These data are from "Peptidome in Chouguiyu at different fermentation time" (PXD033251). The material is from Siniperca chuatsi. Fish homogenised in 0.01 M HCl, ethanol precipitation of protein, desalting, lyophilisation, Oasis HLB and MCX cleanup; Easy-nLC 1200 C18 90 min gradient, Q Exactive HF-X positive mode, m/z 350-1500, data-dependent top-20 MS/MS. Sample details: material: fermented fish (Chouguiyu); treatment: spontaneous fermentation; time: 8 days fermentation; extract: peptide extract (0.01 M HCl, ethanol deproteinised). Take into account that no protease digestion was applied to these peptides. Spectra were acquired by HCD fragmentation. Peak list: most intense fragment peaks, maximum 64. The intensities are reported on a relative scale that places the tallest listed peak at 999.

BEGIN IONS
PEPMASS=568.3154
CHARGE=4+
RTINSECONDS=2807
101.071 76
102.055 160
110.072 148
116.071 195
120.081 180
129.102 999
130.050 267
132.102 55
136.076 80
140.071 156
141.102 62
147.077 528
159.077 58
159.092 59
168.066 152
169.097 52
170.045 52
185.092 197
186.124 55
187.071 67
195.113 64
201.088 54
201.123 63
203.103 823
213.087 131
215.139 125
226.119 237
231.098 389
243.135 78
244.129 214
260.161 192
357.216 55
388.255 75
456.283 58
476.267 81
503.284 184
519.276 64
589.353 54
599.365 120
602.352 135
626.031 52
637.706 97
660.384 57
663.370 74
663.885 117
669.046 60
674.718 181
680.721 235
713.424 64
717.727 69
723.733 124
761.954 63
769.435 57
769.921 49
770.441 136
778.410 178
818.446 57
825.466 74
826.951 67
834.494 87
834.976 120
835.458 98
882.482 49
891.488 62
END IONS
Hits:
1. TEEDKKNVVRLQDLVDKLQ (prob. 99%)
Theoretical neutral mass: 2269.2278 Da
Error: +2.1 ppm
Cleavages seen: 14 of 18
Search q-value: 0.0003
Measured neutral mass: 2269.232 Da
Order taken from the database: V9-D13
Labelled peaks:
101.071 imm. Q
102.055 imm. E
130.050 y1-NH3
147.077 y1
203.103 a2
213.087 b2-H2O
231.098 b2
243.135 y2-NH3
244.129 int(DK)
260.161 y2
357.216 int(DKL)
388.255 y3
456.283 int(LVDK)
503.284 y4
519.276 b13^3
599.365 y15^3
602.352 y5
637.706 y16^3
663.885 y11^2
680.721 y17^3
713.424 y12^2
723.733 y18^3
770.441 y13^2
778.410 b13^2
834.494 y14^2